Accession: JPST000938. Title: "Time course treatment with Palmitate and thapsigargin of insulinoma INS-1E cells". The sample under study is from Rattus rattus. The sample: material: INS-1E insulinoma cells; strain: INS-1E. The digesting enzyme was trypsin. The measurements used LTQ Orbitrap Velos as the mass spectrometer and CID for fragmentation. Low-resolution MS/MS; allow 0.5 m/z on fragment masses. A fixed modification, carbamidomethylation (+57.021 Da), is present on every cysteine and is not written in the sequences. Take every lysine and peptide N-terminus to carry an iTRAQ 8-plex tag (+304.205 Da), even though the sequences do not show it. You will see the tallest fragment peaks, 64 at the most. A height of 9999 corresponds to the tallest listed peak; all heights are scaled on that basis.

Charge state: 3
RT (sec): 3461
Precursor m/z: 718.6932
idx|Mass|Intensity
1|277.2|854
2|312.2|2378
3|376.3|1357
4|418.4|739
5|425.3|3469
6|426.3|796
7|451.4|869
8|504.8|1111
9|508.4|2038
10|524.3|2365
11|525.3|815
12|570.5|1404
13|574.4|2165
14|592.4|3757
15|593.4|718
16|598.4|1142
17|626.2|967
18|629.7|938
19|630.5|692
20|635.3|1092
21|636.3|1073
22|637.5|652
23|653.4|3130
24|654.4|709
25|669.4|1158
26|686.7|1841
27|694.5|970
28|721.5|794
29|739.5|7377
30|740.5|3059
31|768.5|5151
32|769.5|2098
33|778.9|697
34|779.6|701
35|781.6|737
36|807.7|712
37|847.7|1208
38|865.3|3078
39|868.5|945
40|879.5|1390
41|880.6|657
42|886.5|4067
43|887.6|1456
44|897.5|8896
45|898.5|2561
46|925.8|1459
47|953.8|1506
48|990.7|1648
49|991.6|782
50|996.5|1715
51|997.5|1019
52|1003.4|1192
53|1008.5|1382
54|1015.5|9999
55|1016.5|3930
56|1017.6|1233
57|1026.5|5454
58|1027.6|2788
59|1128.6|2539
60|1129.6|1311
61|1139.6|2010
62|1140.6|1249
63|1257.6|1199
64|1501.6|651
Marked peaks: 1015.5: b6, 897.5: y7, 739.5: b4, 1026.5: y8, 768.5: y6, 886.5: b5, 1016.5: b6+i, 592.4: b3, 425.3: y3, 653.4: y5, 865.3: b12^2, 740.5: b4+i, 1027.6: y8+i, 898.5: y7+i, 1128.6: b7, 312.2: y2, 524.3: y4, 574.4: b3-18, 769.5: y6+i, 508.4: b6^2, 1139.6: y9, 990.7: b14^2, 887.6: b5+i, 570.5: y9^2, 1008.5: y8-18, 376.3: b1, 1129.6: b7+i, 1140.6: y9+i, 1257.6: b8, 504.8: y8-18^2, 868.5: b5-18, 629.7: b8^2, 525.3: y4+i, 426.3: y3+i, 721.5: b4-18, 593.4: b3+i, 654.4: y5+i, 1501.6: b10
Proposed peptide: ASEFFELEEDEVLHR
P(correct): 99%
Close rivals: none in contention
Monoisotopic mass: 2153.0584 Da | Precursor mass error: -0.3 ppm | Protein: Kinetochore associated 1 (Kntc1, A0A8I6G9X6) | Location: 1832-1846 | Observed mass: 2153.058 Da